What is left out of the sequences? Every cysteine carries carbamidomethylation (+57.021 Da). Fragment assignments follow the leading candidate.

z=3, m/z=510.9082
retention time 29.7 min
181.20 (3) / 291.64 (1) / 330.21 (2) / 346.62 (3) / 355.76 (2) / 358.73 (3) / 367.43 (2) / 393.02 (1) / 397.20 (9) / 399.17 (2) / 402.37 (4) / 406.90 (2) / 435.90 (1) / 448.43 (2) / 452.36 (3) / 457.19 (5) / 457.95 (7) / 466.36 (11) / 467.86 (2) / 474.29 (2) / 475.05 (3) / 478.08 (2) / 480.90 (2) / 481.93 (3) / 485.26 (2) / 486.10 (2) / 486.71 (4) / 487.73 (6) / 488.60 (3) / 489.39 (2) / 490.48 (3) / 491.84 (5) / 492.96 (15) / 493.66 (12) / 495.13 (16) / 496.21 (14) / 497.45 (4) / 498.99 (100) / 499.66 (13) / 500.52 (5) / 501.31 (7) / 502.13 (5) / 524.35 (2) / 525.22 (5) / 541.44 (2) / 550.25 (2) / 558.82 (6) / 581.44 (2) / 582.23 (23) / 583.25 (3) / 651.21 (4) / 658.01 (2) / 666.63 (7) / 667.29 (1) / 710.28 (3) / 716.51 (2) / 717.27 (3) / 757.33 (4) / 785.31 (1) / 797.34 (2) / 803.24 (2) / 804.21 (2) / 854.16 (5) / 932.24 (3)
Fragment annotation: 181.20 is y1; 397.20 is y3; 399.17 is y7^2+; 466.36 is b8-H2O^2+; 495.13 is b9-NH3^2+ or b9-H2O^2+; 525.22 is y4; 582.23 is y5; 583.25 is y5 isotope; 651.21 is y11^2+; 710.28 is y6; 797.34 is y7
Leading candidate: QTFHYGSQGQTDR[+6.0201], probability 99%
Formula: C58[13C]6H93N21O23 | Error: +4.8 ppm | Matched intensity: 21% | Cleavages seen: 7 of 12 | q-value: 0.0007 | Protein: Sialate O-acetylesterase (Siae, P70665) | Residues: 328-340 | Observed mass: 1529.703 Da

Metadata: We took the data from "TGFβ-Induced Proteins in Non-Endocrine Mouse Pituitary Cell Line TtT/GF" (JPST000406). Sampled organism(s): Mus musculus. Sample conditions: strain: TtT/GF; material: cultured cells; silac mix: vehicle (light) and SB431542 TGFβ receptor I inhibitor (heavy); fraction: fraction 14. Protease: trypsin. Analysis was carried out on LTQ Orbitrap. Fragments were measured at unit resolution, so match them within 0.5 m/z.